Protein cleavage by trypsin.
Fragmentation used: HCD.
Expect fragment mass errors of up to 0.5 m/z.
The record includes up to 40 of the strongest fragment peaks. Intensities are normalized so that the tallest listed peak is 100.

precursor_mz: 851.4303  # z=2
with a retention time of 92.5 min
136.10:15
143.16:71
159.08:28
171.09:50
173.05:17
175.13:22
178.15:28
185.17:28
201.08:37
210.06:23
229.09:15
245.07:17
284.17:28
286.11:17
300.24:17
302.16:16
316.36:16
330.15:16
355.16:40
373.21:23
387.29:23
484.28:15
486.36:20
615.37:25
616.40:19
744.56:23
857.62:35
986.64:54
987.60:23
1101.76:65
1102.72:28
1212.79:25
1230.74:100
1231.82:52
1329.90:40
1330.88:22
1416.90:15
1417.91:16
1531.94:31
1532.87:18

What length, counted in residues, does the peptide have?
Residues: 15.

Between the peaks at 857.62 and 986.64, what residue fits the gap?
The match is glutamate (E): gap 129.02, residue mass 129.04.

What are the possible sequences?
{"AVDSVEDEIEEVVLR": "99%"}

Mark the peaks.
* 143.16 = a2
* 171.09 = b2
* 175.13 = y1
* 286.11 = b3
* 355.16 = b4-H2O
* 373.21 = b4
* 387.29 = y3
* 486.36 = y4
* 615.37 = y5
* 744.56 = y6
* 857.62 = y7
* 986.64 = y8
* 987.60 = y8+i
* 1101.76 = y9
* 1102.72 = y9+i
* 1212.79 = y10-H2O
* 1230.74 = y10
* 1231.82 = y10+i
* 1329.90 = y11
* 1330.88 = y11+i
* 1416.90 = y12
* 1417.91 = y12+i
* 1531.94 = y13
* 1532.87 = y13+i

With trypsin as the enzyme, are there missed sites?
Count: 0.

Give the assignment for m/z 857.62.
At m/z 857.62 the ion is y7, which denotes the last 7 residues (IEEVVLR), charge 1+.